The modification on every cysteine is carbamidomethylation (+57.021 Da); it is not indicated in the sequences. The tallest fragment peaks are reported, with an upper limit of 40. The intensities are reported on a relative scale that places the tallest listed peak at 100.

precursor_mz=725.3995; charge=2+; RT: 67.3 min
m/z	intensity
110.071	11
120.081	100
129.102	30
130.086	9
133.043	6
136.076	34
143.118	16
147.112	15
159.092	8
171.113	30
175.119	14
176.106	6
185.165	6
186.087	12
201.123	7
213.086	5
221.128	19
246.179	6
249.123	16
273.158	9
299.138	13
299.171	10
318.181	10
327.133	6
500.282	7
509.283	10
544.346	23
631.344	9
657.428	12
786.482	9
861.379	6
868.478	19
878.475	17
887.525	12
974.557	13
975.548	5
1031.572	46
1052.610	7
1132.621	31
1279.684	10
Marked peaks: 120.08 [imm F], 129.10 [y1-H2O], 130.09 [y1-NH3], 143.12 [a2], 147.11 [y1], 171.11 [b2], 186.09 [internal-GQ], 221.13 [internal-FT-CO], 246.18 [y2], 249.12 [internal-FT], 299.17 [internal-IGQ], 318.18 [b3], 544.35 [y5], 631.34 [y12-H2O++], 657.43 [y6], 887.53 [y8], 974.56 [y9], 1031.57 [y10], 1132.62 [y11], 1279.68 [y12]
Assignment: VAFTGSTEIGQLVK
Probability correct: 99%
Lower-ranked matches: none
Mods: none | Calculated mass: 1448.7875 Da | Intensity explained: 67% | Protein match: Aldehyde dehydrogenase domain-containing protein (A0A7M7Q608) | Position in protein: 252-265 | Taxon: Nasonia vitripennis | Measured neutral mass: 1448.784 Da | Residues the ladder does not order: V1-A2, T7-E8, G10-L12

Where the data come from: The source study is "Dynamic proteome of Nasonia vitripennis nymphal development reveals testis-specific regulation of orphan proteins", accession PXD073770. Sample species: Nasonia vitripennis. Protease used: trypsin. Analysis was carried out on Q Exactive HF.